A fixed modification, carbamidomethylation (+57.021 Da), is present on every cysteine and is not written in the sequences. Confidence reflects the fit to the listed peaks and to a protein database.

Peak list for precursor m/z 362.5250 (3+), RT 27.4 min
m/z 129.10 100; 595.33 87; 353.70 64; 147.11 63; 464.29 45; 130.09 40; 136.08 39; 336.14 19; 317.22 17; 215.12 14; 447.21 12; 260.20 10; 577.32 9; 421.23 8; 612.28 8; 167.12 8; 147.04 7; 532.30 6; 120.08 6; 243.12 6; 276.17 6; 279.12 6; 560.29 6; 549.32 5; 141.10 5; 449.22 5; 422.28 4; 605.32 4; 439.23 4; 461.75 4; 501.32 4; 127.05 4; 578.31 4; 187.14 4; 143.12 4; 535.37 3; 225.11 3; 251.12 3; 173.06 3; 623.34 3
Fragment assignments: 120.08 = immonium F | 129.10 = y(1)-H2O | 130.09 = y(1)-NH3 | 136.08 = immonium Y | 147.11 = y(1) | 422.28 = y(3) | 461.75 = y(8) 2+ | 535.37 = y(4)
Ranking:
* YGDNTLFKK - 95%
Mass error: -2.0 ppm
Bond coverage: 4 of 8
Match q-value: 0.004
Protein match: Fibronectin (fn1b, A0A8C4NUH6)
Protein positions: 2424-2432
Organism: Dicentrarchus labrax
Neutral mass: 1084.553 Da
Stretches of unproven order: G2-T5, F7-K8

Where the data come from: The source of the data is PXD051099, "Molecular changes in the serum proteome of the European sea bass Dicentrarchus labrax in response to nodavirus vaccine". Taxon: Dicentrarchus labrax. Sample details: material: blood serum. The digesting enzyme was trypsin. The mass spectrometer used for acquisition was Orbitrap Exploris 480.